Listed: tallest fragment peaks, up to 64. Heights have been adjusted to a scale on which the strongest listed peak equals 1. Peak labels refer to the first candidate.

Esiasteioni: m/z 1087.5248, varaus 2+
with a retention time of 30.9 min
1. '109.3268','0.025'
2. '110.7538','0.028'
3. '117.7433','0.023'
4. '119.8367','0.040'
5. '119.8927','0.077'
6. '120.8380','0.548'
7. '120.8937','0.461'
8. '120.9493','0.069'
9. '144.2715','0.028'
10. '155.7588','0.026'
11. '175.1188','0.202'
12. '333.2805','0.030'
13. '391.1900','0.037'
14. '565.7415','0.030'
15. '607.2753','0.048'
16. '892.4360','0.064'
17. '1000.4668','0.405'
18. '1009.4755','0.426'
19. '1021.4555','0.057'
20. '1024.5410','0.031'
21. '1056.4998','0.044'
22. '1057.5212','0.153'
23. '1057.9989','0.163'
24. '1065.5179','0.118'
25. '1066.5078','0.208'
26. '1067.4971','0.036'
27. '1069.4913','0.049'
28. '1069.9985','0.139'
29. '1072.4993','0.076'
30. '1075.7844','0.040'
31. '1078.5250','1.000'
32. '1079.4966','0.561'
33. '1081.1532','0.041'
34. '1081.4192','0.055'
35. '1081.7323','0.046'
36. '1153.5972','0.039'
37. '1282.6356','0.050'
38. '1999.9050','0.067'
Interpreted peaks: 175.1188 = y_1+ +R, 391.1900 = y_3+ +SE, 607.2753 = y_5+ +SE, 1021.4555 = y_8+ +ERE, 1024.5410 = b_10+, 1153.5972 = b_11+ +E, 1282.6356 = b_12+ +E, 892.4360 = b_16++, 1999.9050 = b_18+ +SE, 1000.4668 = b_18++, 1078.5250 = p-H2O++
Suggested sequence: GGGTQKPIREEERESESER, very likely
Modified residues: none
Elemental formula: C86H144N30O36
Mass error: -0.4 ppm
Bond coverage: 6 of 18
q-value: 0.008
Neutral mass: 2173.035 Da

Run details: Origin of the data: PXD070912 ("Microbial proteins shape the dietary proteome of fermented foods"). Recorded for this sample: material: tempeh; extract: SDS lysate, S-Trap tryptic peptides. Protein digestion was performed with trypsin. MS/MS on Orbitrap Exploris 480, fragmentation by HCD.